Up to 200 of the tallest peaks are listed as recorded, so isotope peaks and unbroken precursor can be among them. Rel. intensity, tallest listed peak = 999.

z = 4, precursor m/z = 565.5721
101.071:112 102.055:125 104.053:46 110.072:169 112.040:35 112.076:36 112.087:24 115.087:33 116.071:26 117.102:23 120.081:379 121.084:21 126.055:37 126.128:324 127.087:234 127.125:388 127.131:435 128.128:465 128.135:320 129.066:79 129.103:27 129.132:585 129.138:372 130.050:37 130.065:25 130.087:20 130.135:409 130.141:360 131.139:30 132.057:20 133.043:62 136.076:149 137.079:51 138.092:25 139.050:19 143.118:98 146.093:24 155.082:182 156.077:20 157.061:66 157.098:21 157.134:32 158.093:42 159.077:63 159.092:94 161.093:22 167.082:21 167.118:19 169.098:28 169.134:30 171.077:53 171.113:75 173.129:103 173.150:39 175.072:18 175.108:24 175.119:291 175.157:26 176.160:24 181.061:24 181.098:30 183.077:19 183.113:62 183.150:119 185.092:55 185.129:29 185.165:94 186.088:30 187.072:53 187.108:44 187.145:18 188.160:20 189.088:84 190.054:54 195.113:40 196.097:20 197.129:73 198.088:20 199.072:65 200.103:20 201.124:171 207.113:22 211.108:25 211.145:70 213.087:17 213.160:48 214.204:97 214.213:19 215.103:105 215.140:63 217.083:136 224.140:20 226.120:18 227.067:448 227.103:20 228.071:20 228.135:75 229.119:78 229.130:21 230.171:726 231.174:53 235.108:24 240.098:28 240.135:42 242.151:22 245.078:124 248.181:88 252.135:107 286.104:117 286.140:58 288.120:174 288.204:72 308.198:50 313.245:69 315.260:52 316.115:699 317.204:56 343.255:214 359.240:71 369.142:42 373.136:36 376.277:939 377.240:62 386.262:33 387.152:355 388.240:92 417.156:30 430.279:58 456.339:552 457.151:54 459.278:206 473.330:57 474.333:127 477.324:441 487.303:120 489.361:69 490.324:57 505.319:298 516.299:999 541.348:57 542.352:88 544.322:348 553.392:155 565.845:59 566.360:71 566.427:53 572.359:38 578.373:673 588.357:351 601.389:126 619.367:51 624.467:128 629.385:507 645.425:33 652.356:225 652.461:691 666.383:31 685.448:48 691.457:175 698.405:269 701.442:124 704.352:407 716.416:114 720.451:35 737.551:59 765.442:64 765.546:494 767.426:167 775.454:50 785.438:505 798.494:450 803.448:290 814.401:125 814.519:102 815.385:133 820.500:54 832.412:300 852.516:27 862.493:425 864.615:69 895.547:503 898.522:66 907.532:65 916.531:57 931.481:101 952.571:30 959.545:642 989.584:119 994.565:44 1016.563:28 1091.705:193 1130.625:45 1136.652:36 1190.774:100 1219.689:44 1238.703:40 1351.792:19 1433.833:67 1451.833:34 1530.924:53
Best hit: [TMT6plex]-SAAGLSSLVDLGPPLM[Oxidation]EK[TMT6plex], probability 99%
Calculated mass: 2258.2598 Da; Precursor mass error: -0.2 ppm; Matched intensity: 45%; Bonds covered: 16 of 17; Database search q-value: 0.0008; Protein match: Sickle tail protein homolog (KIAA1217, Q5T5P2); Location: 526-543; Protein's organism: Homo sapiens; Neutral mass: 2258.259 Da; Residues the ladder does not order: V9-D10
Peaks accounted for: 376.277 = y1, 505.319 = y2, 652.356 = y3, 765.442 = y4, 862.493 = y5, 959.545 = y6, 1016.563 = y7, 317.204 = b1, 388.240 = b2, 459.278 = b3, 516.299 = b4, 629.385 = b5, 716.416 = b6, 803.448 = b7, 916.531 = b8, 1130.625 = b10, 588.357 = y3-CH4SO, 701.442 = y4-CH4SO, 798.494 = y5-CH4SO, 895.547 = y6-CH4SO, 952.571 = y7-CH4SO, 698.405 = b6-H2O, 785.438 = b7-H2O, 898.522 = b8-H2O, 601.389 = a5, 775.454 = a7, 200.103 = int. AAG, 242.151 = int. AGL, 252.135 = int. GPP, 286.140 = int. DLG, 308.198 = int. PPL, 102.055 = imm. E, 104.053 = imm. M, 230.171 = cleaved tag, 126.128 = reporter ion, 127.125 = reporter ion, 127.131 = reporter ion, 128.128 = reporter ion, 128.135 = reporter ion, 129.132 = reporter ion, 129.138 = reporter ion, 130.135 = reporter ion, 130.141 = reporter ion, 131.139 = reporter ion, 231.174 = cleaved tag 13C

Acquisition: Sample from Homo sapiens. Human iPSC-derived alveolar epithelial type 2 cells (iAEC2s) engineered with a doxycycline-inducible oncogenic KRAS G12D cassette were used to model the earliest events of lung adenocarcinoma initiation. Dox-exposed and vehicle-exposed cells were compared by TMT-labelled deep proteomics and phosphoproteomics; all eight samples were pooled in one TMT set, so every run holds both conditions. Recorded for this sample: strain: iPSC line with NKX2-1 GFP and SFTPC tdTomato reporters; material: iPSC-derived alveolar epithelial type 2 cells; genotype: doxycycline-inducible KRAS G12D in AAVS1; extract: whole proteome; tmt mix: doxycycline vs vehicle. Proteolysis: trypsin. Instrument used: Q Exactive HF-X. Charge deconvolution was applied to those fragments whose charge was readable.